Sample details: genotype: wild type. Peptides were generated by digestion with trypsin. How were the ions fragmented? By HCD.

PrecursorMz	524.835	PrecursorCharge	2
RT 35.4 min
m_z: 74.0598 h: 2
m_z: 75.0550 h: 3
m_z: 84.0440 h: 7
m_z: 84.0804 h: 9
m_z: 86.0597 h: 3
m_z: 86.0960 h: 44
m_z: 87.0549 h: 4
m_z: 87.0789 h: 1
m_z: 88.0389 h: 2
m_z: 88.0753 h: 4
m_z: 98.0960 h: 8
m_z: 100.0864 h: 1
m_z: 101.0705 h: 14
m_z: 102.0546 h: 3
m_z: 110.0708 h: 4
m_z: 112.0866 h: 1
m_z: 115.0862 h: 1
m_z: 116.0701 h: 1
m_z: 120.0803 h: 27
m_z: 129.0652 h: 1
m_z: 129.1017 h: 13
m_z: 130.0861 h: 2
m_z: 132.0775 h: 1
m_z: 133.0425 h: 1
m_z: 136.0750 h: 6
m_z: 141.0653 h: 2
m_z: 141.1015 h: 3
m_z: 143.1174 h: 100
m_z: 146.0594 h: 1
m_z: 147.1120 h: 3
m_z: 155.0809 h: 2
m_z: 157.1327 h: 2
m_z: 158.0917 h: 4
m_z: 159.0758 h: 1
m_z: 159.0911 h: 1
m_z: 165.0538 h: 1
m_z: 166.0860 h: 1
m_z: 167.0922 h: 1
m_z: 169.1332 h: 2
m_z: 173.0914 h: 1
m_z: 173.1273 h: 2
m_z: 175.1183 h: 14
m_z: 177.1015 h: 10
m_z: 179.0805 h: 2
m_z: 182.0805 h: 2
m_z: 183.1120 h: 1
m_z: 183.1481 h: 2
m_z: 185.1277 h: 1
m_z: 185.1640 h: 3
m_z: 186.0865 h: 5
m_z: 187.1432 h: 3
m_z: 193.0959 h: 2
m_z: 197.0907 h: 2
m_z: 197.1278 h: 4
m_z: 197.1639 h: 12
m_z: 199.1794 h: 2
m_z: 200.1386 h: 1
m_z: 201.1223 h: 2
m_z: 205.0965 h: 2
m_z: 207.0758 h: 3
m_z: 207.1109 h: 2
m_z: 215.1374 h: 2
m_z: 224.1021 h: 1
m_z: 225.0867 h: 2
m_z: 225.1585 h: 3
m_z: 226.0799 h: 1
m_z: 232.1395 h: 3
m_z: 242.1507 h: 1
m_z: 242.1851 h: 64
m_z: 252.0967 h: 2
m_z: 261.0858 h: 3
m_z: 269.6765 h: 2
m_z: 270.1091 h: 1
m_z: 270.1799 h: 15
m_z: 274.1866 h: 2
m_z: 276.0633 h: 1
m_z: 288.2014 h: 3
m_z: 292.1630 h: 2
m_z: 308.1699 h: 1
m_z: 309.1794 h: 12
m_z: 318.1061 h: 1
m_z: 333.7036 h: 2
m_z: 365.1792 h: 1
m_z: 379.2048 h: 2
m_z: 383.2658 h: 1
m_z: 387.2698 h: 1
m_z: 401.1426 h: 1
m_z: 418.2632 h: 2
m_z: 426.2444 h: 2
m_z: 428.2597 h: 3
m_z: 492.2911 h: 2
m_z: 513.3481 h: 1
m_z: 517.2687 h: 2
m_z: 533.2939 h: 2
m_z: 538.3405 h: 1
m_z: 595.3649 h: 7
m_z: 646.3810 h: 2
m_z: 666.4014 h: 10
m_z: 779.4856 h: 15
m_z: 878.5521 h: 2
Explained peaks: [(143.12, "a1"), (242.19, "a2"), (86.10, "imm L/I"), (270.18, "b2"), (779.49, "y7"), (101.07, "internal AG-CO"), (175.12, "y1"), (666.40, "y6"), (595.36, "y5"), (158.09, "y1-NH3"), (110.07, "imm H"), (288.20, "y2"), (333.70, "y6(2+)"), (157.13, "internal IA-CO"), (269.68, "y4(2+)"), (878.55, "y8"), (379.20, "internal IAGH"), (129.07, "internal AG"), (242.15, "internal IAG"), (308.17, "internal GHL"), (383.27, "b3"), (112.09, "imm R-NH3"), (538.34, "y4"), (185.13, "internal IA")]
First choice: [Carbamidomethyl]-LVIAGHLLR - 85%
Chemical formula: C48H85N15O11
Calculated mass: 1047.6553 Da
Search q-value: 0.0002
Order not shown by the fragments: H6-L7